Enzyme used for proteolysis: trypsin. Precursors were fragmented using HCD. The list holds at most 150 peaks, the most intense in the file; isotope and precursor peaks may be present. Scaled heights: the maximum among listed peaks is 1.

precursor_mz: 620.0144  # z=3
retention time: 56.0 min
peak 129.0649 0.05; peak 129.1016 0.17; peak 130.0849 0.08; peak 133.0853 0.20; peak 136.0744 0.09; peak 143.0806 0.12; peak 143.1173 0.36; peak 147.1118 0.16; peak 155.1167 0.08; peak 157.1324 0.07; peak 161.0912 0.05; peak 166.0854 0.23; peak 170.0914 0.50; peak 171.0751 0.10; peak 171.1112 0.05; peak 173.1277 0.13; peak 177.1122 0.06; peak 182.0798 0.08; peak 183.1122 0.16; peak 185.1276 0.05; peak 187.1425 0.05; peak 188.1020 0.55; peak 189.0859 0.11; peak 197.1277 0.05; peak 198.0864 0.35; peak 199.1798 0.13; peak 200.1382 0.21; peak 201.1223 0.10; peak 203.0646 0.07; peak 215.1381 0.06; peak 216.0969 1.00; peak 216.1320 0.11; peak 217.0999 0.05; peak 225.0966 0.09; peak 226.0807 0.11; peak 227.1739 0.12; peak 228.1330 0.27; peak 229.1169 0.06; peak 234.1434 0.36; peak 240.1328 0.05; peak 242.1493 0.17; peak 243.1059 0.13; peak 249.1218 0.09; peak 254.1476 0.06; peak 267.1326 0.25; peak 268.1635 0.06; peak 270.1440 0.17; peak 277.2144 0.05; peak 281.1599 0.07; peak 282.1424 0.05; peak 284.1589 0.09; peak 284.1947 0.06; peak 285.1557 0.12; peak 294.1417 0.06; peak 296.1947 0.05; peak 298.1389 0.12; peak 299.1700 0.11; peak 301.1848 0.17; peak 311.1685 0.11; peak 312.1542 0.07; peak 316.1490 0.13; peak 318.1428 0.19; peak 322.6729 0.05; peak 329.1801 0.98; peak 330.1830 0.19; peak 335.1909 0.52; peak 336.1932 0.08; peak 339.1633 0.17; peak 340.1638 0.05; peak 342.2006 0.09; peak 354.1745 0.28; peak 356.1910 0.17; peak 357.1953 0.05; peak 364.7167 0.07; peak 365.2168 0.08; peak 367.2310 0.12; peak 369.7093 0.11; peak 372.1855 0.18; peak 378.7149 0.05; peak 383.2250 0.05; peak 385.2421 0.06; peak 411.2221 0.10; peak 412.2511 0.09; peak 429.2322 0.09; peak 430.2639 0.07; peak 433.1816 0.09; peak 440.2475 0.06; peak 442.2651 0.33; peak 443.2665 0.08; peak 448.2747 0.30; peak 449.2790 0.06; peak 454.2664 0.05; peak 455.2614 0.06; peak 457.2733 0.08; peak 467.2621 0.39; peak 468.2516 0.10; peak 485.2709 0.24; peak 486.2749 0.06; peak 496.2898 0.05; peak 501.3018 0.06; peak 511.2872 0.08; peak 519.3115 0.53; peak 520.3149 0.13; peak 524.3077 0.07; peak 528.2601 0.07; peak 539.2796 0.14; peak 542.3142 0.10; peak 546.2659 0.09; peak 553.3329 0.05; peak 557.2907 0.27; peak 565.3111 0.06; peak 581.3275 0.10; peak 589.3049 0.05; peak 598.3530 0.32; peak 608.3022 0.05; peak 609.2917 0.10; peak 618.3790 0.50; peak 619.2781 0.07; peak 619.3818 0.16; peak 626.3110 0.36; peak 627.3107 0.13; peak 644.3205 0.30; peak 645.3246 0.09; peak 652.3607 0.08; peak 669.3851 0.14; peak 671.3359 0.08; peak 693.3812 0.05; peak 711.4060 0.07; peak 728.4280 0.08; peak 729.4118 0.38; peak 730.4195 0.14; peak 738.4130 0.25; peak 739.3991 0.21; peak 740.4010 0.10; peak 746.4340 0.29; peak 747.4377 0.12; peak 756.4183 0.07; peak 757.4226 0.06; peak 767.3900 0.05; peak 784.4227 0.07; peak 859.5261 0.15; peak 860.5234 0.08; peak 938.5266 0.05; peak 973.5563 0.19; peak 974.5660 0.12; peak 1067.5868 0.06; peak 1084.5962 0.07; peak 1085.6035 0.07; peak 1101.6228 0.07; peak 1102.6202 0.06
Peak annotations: 216.10 = b2 | 329.18 = b3 | 188.10 = a2 | 519.31 = y5 | 335.19 = y3 | 618.38 = y6 | 729.41 = y7-NH3 | 234.14 = y2 | 143.12 = internal VA-CO | 626.31 = b6-H2O | 198.09 = b2-H2O | 442.27 = b4 | 448.27 = y4 | 644.32 = b6 | 746.43 = y7 | 557.29 = b5 | 228.13 = internal NL | 739.40 = b7-H2O | 200.14 = internal NL-CO | 973.56 = y9 | 330.18 = b3 isotope | 356.19 = internal IQN | 129.10 = y1-H2O | 301.18 = a3 | 242.15 = internal IQ | 183.11 = internal SI-H2O | 147.11 = y1 | 619.38 = y6 isotope | 859.53 = y8 | 539.28 = b5-H2O | 730.42 = y7-NH3 isotope | 199.18 = internal LL-CO | 627.31 = b6-H2O isotope | 173.13 = internal SI-CO | 316.15 = internal LDS | 243.11 = internal QN | 520.31 = y5 isotope | 298.14 = internal LDS-H2O | 974.57 = y9 isotope | 227.17 = internal LL | 747.44 = y7 isotope | 311.17 = b3-H2O | 189.09 = internal TS | 299.17 = internal QVA | 216.13 = y2-H2O | 171.08 = internal TS-H2O | 740.40 = b7-H2O isotope | 542.31 = y10-H2O 2+ | 201.12 = internal SI | 645.32 = b6 isotope | 429.23 = internal LLDS | 412.25 = internal LQVA | 342.20 = internal LLD | 443.27 = b4 isotope | 336.19 = y3 isotope | 130.08 = y1-NH3 | 728.43 = y7-H2O | 860.52 = y8 isotope | 756.42 = y14-H2O 2+ | 157.13 = internal AL-CO | 430.26 = y8 2+ | 364.72 = y7-H2O 2+ | 1085.60 = y10-NH3 isotope | 1084.60 = y10-NH3 | 1101.62 = y10 | 203.06 = internal DS | 284.19 = internal VAL | 449.28 = y4 isotope | 215.14 = internal LT | 229.12 = internal LD | 1102.62 = y10 isotope | 385.24 = internal VALT | 455.26 = internal NLQV | 501.30 = y5-H2O | 217.10 = b2 isotope | 171.11 = internal VA | 161.09 = internal TS-CO | 185.13 = internal AL | 197.13 = internal LT-H2O | 187.14 = internal LT-CO | 357.20 = internal IQN isotope
Best match: (+57.02)-SALLDSIQNLQVALTSK
Estimated confidence: 70%
Other contenders: anything else (prob. 30%)
Measured neutral mass: 1857.021 Da